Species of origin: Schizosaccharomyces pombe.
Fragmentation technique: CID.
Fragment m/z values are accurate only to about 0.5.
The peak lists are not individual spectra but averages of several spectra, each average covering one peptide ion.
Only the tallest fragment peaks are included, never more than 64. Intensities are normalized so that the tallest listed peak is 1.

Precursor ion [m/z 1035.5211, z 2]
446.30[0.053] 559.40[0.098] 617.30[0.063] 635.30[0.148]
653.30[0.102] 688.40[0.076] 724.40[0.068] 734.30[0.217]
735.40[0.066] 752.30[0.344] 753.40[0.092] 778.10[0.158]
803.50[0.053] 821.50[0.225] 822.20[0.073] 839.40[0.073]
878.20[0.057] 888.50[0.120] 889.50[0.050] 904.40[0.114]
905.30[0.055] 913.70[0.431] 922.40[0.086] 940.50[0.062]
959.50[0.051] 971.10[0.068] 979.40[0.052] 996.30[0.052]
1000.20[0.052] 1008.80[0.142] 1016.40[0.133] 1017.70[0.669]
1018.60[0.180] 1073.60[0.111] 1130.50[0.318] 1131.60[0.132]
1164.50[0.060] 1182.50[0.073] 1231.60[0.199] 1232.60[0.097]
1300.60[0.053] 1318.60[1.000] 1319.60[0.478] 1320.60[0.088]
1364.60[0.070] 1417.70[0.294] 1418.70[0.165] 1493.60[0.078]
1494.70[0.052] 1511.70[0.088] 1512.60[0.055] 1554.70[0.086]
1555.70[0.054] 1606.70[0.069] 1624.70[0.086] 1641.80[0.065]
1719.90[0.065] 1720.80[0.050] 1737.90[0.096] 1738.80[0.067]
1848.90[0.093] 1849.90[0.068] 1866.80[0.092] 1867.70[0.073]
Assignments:
* 446.30 = y4
* 559.40 = y5
* 688.40 = y6
* 888.50 = y8
* 959.50 = y9
* 1016.40 = y10
* 1073.60 = y11
* 1130.50 = y12
* 1231.60 = y13
* 1318.60 = y14
* 1417.70 = y15
* 1554.70 = y16
* 778.10 = y16++
* 1641.80 = y17
* 878.20 = y18++
* 913.70 = y19++
* 971.10 = y20++
* 653.30 = b6
* 752.30 = b7
* 839.40 = b8
* 940.50 = b9
* 1182.50 = b13
* 1511.70 = b16
* 1624.70 = b17
* 1737.90 = b18
* 1866.80 = b19
* 1300.60 = y14-H2O
* 904.40 = y19-H2O++
* 635.30 = b6-H2O
* 734.30 = b7-H2O
* 922.40 = b9-H2O
* 979.40 = b10-H2O
* 1164.50 = b13-H2O
* 1364.60 = b15-H2O
* 1493.60 = b16-H2O
* 1606.70 = b17-H2O
* 1719.90 = b18-H2O
* 1848.90 = b19-H2O
* 724.40 = a7
* 821.50 = y17++ or b8-H2O
* 735.40 = b7-H2O 13C
* 753.40 = b7 13C
* 889.50 = y8 13C
* 1131.60 = y12 13C
* 1232.60 = y13 13C
* 1319.60 = y14 13C
* 1418.70 = y15 13C
* 1494.70 = b16-H2O 13C
* 1512.60 = b16 13C
* 1555.70 = y16 13C
* 1720.80 = b18-H2O 13C
* 1738.80 = b18 13C
* 1849.90 = b19-H2O 13C
* 1867.70 = b19 13C
Potential peptides:
  EDALSHVSTGGGASLELLEGK (very high, 99%)
Modified residues: none; Formula: C87H144N24O34; Share of listed intensity explained: 84%; Cleavages seen: 18 of 20; Source protein: Phosphoglycerate kinase (pgk1, O60101); Protein's organism: Schizosaccharomyces pombe; Order not shown by the fragments: S14-L15, G20-K21